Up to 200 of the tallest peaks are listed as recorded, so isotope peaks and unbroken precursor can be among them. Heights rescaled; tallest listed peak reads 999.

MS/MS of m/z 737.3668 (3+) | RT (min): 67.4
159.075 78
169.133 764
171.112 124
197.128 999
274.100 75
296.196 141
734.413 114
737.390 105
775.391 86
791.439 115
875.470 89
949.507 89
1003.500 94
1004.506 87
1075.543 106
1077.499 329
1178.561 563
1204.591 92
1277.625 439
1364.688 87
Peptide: SADTTELKTAENGTGPFTLTR (prob. 90%)
Modifications: none
Chemical formula: C93H152N26O36
Share of listed intensity explained: 14%
Bond coverage: 6 of 20
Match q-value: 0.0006
Neutral mass: 2209.079 Da
Stretches of unproven order: S1-A2, T4-K8, T9-N12, G13-T14, P16-R21
Peak labels:
b2 159.075
b3 274.100
y6 734.413
y7 791.439
y8-NH3 875.470
y9 949.507
y13 1364.688

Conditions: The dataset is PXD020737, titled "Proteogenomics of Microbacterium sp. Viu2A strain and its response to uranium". The sample was prepared from Microbacterium sp. Recorded for this sample: strain: Viu2A. The proteins were cleaved with trypsin. Data were collected on Q Exactive HF.